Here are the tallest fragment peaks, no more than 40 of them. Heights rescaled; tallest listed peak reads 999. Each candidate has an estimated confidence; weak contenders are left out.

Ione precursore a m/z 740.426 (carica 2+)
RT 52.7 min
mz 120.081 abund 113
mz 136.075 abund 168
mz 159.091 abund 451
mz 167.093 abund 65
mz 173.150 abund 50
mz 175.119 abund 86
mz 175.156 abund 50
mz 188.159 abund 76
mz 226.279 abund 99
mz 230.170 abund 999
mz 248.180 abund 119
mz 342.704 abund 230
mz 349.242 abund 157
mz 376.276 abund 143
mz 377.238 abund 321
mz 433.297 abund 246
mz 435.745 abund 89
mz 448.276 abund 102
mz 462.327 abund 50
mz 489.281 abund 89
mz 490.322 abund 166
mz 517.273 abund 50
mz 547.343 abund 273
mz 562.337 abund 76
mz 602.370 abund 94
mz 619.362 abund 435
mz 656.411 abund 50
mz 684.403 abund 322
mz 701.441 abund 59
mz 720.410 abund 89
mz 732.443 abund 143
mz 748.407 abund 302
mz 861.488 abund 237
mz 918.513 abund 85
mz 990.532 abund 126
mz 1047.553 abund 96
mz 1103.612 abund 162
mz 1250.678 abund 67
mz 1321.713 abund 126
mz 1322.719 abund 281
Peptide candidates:
- [TMT6plex]-FLEELGEGK[TMT6plex] (99%)
Mods: a TMT 6/10/11-plex tag on the N-terminus and a TMT 6/10/11-plex tag on K9 | Monoisotopic mass: 1478.8386 Da | Explained intensity: 57% | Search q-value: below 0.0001 | Source protein: Double-stranded RNA-specific adenosine deaminase (ADAR, P55265) | Position in protein: 146-154 | Measured neutral mass: 1478.837 Da
Interpreted peaks:
376.28: y1
433.30: y2
562.34: y3
732.44: y5
990.53: y7
1103.61: y8
377.24: b1
490.32: b2
619.36: b3
748.41: b4
861.49: b5
918.51: b6
1047.55: b7
349.24: a1
462.33: a2
720.41: a4
120.08: F immonium
230.17: intact tag

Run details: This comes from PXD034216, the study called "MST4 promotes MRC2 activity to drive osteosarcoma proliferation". Derived from Homo sapiens. Recorded for this sample: strain: SaOS-2; material: osteosarcoma cells; tmt mix: MST4 overexpression and empty vector control, three replicates each. Protease for the digest: trypsin. Measured on Orbitrap Fusion (HCD).